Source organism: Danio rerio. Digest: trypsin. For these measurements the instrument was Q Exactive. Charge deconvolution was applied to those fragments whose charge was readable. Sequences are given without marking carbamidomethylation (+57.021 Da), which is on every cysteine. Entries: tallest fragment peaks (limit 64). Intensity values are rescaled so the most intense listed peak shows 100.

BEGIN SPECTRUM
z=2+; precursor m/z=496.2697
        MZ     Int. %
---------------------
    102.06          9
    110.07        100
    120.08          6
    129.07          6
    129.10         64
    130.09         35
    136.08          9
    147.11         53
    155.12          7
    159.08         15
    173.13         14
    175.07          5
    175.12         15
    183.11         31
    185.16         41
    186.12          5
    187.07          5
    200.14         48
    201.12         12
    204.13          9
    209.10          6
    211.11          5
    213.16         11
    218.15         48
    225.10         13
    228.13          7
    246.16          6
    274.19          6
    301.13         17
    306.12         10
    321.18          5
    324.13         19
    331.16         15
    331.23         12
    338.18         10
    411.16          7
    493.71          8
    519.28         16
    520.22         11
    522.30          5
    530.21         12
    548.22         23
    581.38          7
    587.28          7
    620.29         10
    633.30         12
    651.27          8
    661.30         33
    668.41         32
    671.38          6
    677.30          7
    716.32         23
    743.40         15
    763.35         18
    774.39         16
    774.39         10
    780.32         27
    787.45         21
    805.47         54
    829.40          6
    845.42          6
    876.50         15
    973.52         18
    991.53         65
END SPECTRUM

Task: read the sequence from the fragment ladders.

The neutral mass of the precursor (m/z 496.2697, 2+) is 990.525 Da.

Series: y; read from: C-terminus; start: water plus a proton (19.018):
y1 147.11: +128.09 = K
y2 218.15: +71.04 = A
y3 331.23: +113.08 = L/I
y5 581.38: +250.15 = a gap, perhaps H + L/I
y6 668.41: +87.03 = S
y7 805.47: +137.06 = H
y8 876.50: +71.03 = A
Subtract the last y ion from the whole peptide (MH+): 115.03 = D

b series read N-terminus first; origin at a proton (1.007):
b? 187.07: +186.06 = a gap, perhaps W, or A + D, or E + G
b? 324.13: +137.06 = H
b? 411.16: +87.03 = S
b? 548.22: +137.06 = H
b? 661.30: +113.08 = L/I
b? 774.39: +113.09 = L/I
Step from the last b ion to MH+ less water: 199.13 = a gap, perhaps A + K

Match: DAHSHLLAK, calculated mass 990.525 Da. Note that the steps do not separate L from I.

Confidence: very high
Matched peaks:
y1	147.11
y2	218.15
y3	331.23
y5	581.38
y6	668.41
y7	805.47
y8	876.50
b2	187.07
b3	324.13
b4	411.16
b5	548.22
b6	661.30
b6++	331.16
b7	774.39
y1-H2O	129.10
y1-NH3	130.09
y2-H2O	200.14
y2-NH3	201.12
y7-H2O	787.45
b3-H2O	306.12
b5-H2O	530.21
a2	159.08
prec	991.53
internal AH	209.10
internal HS	225.10
internal SHL	338.18
immonium H	110.07